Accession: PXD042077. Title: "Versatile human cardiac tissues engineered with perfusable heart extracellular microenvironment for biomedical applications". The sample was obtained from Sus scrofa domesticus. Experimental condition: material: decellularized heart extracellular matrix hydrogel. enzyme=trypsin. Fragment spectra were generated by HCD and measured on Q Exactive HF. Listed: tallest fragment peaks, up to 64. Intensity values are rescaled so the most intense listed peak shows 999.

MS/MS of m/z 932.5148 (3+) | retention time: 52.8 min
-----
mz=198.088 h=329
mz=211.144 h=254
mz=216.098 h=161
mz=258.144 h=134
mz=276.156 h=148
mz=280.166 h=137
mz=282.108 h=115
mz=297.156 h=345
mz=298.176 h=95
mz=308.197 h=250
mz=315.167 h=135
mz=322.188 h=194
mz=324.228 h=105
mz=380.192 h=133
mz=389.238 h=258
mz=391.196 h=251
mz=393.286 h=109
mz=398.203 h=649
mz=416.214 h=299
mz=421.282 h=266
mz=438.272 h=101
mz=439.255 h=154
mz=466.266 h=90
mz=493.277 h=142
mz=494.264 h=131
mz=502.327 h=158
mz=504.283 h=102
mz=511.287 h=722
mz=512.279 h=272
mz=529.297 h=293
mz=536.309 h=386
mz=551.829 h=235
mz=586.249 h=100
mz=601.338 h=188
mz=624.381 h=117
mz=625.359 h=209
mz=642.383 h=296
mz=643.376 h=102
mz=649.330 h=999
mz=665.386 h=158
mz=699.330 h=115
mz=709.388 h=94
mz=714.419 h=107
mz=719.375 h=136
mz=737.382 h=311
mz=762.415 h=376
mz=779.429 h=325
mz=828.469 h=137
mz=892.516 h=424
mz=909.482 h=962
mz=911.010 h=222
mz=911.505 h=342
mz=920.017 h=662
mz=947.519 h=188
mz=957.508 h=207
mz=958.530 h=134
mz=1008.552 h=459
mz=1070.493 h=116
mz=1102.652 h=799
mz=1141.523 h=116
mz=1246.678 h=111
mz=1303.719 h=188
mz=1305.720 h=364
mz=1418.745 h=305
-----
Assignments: 276.16 (y2), 389.24 (y3), 502.33 (y4), 665.39 (y5), 779.43 (y6), 892.52 (y7), 1102.65 (y9), 551.83 (y9 2+), 1303.72 (y12), 1418.75 (y13), 920.02 (y17 2+), 216.10 (b2), 315.17 (b3), 416.21 (b4), 529.30 (b5), 642.38 (b6), 828.47 (b7), 957.51 (b8), 258.14 (y2-H2O), 911.01 (y17-H2O 2+), 911.51 (y17-NH3 2+), 198.09 (b2-H2O), 297.16 (b3-H2O), 398.20 (b4-H2O), 511.29 (b5-H2O), 1246.68 (b11-H2O), 211.14 (int(PL)), 280.17 (int(SPI-H2O)), 298.18 (int(SPI)), 308.20 (int(PPL)), 324.23 (int(PLI)), 391.20 (int(INY)), 421.28 (int(PPLI)), 438.27 (int(PIIN)), 439.26 (int(PLID)), 504.28 (int(IINY)), 536.31 (int(PPLID)), 601.34 (int(PIINY)), 714.42 (int(PIINYI))
Proposed sequence: [Carbamidomethyl]-GTVTLLWEPPLIDGGSPIINYIIEK
Reliability: 70%